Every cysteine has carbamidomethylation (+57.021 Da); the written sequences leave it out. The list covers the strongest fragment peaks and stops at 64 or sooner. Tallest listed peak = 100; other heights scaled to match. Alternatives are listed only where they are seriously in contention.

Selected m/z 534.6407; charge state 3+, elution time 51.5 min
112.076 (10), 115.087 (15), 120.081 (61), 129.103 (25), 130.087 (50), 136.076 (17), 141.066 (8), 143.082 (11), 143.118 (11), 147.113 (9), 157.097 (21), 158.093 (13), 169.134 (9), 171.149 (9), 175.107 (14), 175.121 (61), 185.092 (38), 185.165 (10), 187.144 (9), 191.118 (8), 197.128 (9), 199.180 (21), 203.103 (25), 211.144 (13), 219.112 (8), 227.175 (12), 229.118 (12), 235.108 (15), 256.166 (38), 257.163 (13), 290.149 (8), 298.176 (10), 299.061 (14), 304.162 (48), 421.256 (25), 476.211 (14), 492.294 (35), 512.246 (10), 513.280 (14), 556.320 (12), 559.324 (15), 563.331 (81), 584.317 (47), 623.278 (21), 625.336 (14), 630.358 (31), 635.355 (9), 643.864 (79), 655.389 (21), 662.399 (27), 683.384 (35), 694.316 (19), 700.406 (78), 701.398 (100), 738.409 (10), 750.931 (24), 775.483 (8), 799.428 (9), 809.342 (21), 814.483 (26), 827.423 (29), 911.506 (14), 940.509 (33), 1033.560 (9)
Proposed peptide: TTLPREELVAAFVR (confidence 99%)
Formula: C72H120N20O21 | Neutral mass: 1600.900 Da | Stretches of unproven order: P4-R5, F12-V13
Interpreted peaks:
Imm-F	120.081
y1-17	158.093
a2	175.107
y1	175.121
b2-18	185.092
internal AF-28	191.118
b2	203.103
internal LP	211.144
internal AF	219.112
y2-17	257.163
internal AAF	290.149
b3-18	298.176
y3	421.256
y4	492.294
internal PREE	512.246
y5	563.331
y11-17^2	635.355
y11^2	643.864
y6	662.399
y12^2	700.406
y13^2	750.931
y7	775.483
a7	799.428
b7	827.423
b8	940.509
y9	1033.560
Probable second peptide in the scan: AALIAALEAAR (2+), giving b2 143.082, b3 256.166, y5 559.324, y6 630.358, y7 701.398, y8 814.483

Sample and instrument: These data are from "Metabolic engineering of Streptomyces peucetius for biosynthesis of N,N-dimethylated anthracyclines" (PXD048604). Species: Streptomyces peucetius subsp. caesius. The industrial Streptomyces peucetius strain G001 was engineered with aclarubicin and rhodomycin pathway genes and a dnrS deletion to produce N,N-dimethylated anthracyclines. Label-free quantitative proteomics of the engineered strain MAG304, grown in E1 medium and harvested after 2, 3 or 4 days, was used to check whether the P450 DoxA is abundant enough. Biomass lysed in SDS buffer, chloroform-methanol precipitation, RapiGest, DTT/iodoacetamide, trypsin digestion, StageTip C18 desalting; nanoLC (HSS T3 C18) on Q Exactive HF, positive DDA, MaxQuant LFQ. Protease: trypsin. Mass spectrometer Q Exactive HF, fragmentation HCD.